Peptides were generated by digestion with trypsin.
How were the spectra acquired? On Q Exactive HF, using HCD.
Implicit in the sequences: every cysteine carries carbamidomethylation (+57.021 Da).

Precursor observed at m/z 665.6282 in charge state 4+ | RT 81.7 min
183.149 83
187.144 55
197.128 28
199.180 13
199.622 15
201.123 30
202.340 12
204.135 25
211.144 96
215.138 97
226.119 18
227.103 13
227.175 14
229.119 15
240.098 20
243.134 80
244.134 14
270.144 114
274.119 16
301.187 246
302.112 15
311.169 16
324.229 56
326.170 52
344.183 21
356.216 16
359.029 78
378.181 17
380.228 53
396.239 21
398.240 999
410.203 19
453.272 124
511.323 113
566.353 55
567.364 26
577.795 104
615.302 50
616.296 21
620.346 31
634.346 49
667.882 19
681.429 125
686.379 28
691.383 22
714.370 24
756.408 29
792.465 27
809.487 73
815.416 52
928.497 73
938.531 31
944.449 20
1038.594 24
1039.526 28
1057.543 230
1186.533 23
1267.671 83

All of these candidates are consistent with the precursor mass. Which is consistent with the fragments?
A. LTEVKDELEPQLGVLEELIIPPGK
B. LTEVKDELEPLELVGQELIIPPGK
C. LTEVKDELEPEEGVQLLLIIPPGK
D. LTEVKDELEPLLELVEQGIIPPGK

D

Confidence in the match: 0.99
Ions assigned: 204.135 (y2) | 301.187 (y3) | 398.240 (y4) | 199.622 (y4++) | 511.323 (y5) | 681.429 (y7) | 809.487 (y8) | 938.531 (y9) | 215.138 (b2) | 344.183 (b3) | 686.379 (b6) | 815.416 (b7) | 928.497 (b8) | 1057.543 (b9) | 577.795 (b10++) | 1267.671 (b11) | 634.346 (b11++) | 380.228 (y4-H2O) | 792.465 (y8-NH3) | 197.128 (b2-H2O) | 326.170 (b3-H2O) | 1039.526 (b9-H2O) | 187.144 (a2) | 183.149 (internal-PL-CO) | 199.180 (internal-LL-CO) | 201.123 (internal-EV-CO) | 211.144 (internal-PL) | 227.103 (internal-EP) | 227.175 (internal-LL) | 229.119 (internal-EV) | 243.134 (internal-EL) | 324.229 (internal-PLL) | 356.216 (internal-LLE) | 453.272 (internal-LEPL) | 566.353 (internal-PLLEL)